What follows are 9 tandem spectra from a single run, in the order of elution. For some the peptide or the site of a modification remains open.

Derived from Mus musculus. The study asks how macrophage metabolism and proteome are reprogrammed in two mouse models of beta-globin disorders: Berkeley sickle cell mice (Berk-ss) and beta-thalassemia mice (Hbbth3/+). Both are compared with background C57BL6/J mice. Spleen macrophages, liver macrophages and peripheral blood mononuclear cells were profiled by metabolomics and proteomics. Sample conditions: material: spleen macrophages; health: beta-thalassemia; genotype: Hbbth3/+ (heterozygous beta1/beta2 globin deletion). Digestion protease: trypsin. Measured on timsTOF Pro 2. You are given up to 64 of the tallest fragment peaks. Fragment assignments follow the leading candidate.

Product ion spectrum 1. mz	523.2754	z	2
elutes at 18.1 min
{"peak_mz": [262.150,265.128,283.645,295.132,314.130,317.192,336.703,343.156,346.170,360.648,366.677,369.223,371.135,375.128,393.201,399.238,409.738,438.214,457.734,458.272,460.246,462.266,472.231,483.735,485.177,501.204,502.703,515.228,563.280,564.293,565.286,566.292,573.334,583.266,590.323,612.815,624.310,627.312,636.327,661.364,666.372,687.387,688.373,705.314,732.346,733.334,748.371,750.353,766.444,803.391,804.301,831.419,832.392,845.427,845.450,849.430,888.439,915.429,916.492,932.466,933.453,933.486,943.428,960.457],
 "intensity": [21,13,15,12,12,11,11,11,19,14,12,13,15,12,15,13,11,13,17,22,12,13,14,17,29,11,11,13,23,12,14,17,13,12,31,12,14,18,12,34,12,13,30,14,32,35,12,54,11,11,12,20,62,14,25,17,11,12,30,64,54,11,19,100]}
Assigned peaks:
  262.150 y2 +SR
  590.323 y5 +NIT
  750.353 y6 +C[+57.0215]
  932.466 y8 +T[-18.0106]V
  346.170 y3-NH3
  458.272 y4-H2O
  732.346 y6-H2O
  733.334 y6-NH3
  366.677 y6-H2O++
  832.392 y7-NH3
  915.429 y8-NH3
  438.214 b4-H2O
Rank 1: IT[-18.0106]VC[+57.0215]NITSR (confidence 90%)
Monoisotopic mass: 1044.5386 Da
Bond coverage: 4 of 8
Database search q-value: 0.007

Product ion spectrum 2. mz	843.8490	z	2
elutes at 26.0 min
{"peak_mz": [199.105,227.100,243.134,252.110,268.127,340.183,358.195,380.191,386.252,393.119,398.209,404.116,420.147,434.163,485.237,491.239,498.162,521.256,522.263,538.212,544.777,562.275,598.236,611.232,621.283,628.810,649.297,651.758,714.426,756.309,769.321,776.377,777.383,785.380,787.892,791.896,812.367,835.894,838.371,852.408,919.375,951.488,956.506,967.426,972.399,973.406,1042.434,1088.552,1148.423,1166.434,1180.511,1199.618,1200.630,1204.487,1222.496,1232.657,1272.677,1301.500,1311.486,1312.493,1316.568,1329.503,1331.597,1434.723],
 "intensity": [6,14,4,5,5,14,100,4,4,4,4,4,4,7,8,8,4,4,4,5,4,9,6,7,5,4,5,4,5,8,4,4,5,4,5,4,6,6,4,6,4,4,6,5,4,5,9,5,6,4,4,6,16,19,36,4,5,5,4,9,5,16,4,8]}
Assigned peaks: nothing assigned
Rank 1: unassigned

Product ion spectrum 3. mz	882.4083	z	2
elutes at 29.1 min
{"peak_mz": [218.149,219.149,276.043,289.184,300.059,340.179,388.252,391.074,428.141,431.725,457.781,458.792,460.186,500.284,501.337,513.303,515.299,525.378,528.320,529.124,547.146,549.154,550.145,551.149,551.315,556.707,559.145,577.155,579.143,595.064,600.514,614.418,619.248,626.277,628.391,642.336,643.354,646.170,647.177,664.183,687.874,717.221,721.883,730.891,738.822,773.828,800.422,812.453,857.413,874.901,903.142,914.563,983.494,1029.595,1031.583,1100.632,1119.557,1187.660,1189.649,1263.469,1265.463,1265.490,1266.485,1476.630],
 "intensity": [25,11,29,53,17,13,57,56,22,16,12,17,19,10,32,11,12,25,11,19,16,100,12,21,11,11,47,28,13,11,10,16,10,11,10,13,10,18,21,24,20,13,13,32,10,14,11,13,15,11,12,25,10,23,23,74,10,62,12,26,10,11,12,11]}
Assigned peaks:
  218.149 y2 +AK
  289.184 y3 +A
  388.252 y4 +V
  501.337 y5 +I
  614.418 y6 +I
  914.563 y9 +GDK
  457.781 y9++
  1029.595 y10 +D
  515.299 y10++
  1100.632 y11 +A
  1187.660 y12 +S
  730.891 y14++ +SW
  391.074 b3 +C[+39.9949]C[+57.0215]S
  577.155 b4 +W
  664.183 b5 +S
  1263.469 b11
  773.828 b14++ +IVA
  721.883 y14-H2O++
  559.145 b4-H2O
  646.170 b5-H2O
  717.221 b6-H2O
  276.043 a2
  549.154 a4
Rank 1: C[+39.9949]C[+57.0215]SWSADGDKIIVAAK (confidence 90%)
Monoisotopic mass: 1762.8018 Da
Bond coverage: 11 of 15
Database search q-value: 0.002
Protein match: Apoptotic protease-activating factor 1 (Apaf1, O88879)
Position in protein: 803-818

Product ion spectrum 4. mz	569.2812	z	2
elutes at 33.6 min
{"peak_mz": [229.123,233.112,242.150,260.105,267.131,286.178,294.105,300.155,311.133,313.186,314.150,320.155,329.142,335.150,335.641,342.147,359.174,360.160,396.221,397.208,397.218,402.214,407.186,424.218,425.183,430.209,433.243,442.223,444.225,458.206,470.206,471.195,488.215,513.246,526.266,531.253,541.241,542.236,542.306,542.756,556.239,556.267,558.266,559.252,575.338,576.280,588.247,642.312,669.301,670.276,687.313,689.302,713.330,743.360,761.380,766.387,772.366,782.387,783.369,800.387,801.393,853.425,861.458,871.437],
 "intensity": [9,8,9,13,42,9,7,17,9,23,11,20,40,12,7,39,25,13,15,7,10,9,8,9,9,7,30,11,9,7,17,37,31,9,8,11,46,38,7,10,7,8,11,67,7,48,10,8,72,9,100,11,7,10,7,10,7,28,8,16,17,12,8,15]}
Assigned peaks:
  267.131 y2 +TF
  260.105 b2 +QM
  359.174 b3 +V
  488.215 b4 +E
  559.252 b5 +A
  687.313 b6 +Q
  800.387 b7 +L
  871.437 b8 +A
  320.155 y3-H2O
  433.243 y4-H2O
  761.380 y7-H2O
  342.147 b3-NH3
  470.206 b4-H2O
  471.195 b4-NH3
  541.241 b5-H2O
  542.236 b5-NH3
  669.301 b6-H2O
  670.276 b6-NH3
  782.387 b7-H2O
  783.369 b7-NH3
  853.425 b8-H2O
  531.253 a5
  242.150 int. QL
  300.155 int. VEA
  311.133 int. EAQ-H2O
  313.186 int. AQL
  329.142 int. EAQ
Rank 1: QMVEAQLATF (confidence 99%)
Monoisotopic mass: 1136.5536 Da
Bond coverage: 7 of 9
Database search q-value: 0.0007
Protein match: Protein S100-A9 (S100a9, P31725)
Position in protein: 40-49

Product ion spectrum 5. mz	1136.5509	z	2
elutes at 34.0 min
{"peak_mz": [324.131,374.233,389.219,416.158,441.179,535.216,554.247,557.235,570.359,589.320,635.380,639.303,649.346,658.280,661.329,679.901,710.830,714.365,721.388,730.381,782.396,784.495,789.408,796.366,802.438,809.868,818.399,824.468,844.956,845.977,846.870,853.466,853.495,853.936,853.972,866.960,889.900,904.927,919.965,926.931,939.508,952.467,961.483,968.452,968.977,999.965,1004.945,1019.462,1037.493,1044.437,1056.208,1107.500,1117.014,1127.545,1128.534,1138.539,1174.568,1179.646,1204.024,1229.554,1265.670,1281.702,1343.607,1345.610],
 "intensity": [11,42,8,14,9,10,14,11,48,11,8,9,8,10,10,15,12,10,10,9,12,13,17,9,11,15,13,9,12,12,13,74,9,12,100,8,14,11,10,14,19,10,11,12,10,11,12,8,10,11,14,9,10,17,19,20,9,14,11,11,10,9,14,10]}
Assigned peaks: nothing assigned
Rank 1: no confident match

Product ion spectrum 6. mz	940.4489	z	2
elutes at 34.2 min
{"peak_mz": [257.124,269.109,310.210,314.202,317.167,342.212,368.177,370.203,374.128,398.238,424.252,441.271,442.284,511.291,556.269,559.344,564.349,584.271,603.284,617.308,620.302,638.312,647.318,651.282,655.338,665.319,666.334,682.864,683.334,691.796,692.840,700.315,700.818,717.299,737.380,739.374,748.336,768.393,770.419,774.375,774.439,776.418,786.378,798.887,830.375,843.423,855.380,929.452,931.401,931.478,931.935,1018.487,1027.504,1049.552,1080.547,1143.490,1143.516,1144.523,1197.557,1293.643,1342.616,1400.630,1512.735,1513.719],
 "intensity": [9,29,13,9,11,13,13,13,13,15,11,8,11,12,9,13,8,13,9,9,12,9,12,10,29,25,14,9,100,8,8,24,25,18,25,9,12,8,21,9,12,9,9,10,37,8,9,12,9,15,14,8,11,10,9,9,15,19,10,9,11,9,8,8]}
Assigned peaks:
  269.109 y2 +SY
  368.177 y3 +V
  666.334 y6 +QGI
  737.380 y7 +A
  1197.557 y11
  374.128 b5
  584.271 b7 +PL
  683.334 b8 +V
  1143.516 b12
  1342.616 b14 +AQ
  1512.735 b16 +GI
  665.319 b8-H2O
  556.269 a7
  655.338 a8
  931.935 parent-NH3++
  257.124 int. AQG
  310.210 int. PLV
  398.238 int. QGIV
  1144.523 b12 13C
Rank 1: GDSGGPLVC[+57.0215]SNVAQGIVSY (confidence 90%)
Monoisotopic mass: 1878.8782 Da
Bond coverage: 8 of 18
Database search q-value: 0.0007
Protein match: Cathepsin G (Ctsg, P28293)
Position in protein: 199-217

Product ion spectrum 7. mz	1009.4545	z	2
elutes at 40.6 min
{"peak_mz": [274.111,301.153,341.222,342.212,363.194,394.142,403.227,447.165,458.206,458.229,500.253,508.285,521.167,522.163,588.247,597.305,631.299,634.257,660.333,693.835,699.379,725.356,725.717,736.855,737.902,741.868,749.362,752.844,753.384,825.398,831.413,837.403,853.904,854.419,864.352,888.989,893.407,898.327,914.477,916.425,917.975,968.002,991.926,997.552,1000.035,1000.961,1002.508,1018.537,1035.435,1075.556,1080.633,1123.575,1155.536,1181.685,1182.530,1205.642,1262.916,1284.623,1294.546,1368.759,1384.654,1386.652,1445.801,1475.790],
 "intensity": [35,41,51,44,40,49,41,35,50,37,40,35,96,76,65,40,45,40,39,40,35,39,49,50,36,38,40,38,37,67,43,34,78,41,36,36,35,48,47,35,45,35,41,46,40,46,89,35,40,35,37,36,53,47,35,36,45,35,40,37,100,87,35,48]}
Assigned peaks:
  508.285 y4
  825.398 y7 +TSE
  1155.536 y10 +C[+57.0215]GL
  1384.654 y12 +TQ
  749.362 y13++ +I
  521.167 b4
  634.257 b5 +I
  1294.546 b11
Rank 1: C[+39.9949]VDYITQC[+57.0215]GLTSEGIYR (confidence 35%); else something unlisted (confidence 65%)

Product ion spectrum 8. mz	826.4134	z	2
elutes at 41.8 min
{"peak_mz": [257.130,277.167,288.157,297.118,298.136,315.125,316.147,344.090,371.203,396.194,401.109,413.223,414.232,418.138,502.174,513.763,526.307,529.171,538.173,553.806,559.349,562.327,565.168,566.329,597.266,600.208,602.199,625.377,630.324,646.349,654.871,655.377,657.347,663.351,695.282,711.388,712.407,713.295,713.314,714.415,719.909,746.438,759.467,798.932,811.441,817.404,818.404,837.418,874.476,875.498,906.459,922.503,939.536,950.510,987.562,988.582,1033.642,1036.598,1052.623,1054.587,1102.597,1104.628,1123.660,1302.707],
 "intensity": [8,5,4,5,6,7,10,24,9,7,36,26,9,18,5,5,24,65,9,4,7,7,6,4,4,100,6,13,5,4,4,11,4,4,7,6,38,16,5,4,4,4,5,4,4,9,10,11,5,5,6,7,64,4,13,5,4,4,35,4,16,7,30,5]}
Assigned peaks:
  413.223 y3 +HTR
  526.307 y4 +L
  625.377 y5 +V
  712.407 y6 +S
  939.536 y8 +LN
  1052.623 y9 +L
  1123.660 y10 +A
  562.327 y10++
  654.871 y12++ +GQ
  344.090 b3 +C[+39.9949]AE
  401.109 b4 +G
  529.171 b5 +Q
  600.208 b6 +A
  713.295 b7 +L
  396.194 y3-NH3
  922.503 y8-NH3
  646.349 y12-NH3++
  695.282 b7-H2O
  817.404 parent-H2O++
  414.232 int. LNSV
Rank 1: C[+39.9949]AEGQALLNSVLHTR (confidence 70%); else something unlisted (confidence 30%)

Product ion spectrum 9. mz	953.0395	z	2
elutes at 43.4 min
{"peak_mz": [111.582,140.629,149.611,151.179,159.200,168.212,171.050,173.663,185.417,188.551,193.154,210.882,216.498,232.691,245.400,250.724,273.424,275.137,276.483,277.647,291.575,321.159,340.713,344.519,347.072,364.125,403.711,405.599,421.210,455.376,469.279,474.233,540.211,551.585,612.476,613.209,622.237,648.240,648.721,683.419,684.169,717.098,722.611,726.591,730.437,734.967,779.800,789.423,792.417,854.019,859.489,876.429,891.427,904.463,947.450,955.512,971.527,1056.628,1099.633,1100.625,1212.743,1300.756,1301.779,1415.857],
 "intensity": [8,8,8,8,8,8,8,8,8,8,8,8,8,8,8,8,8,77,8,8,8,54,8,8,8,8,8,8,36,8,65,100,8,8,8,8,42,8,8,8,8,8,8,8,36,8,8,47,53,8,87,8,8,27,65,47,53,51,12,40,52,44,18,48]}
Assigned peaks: nothing assigned
Rank 1: not identified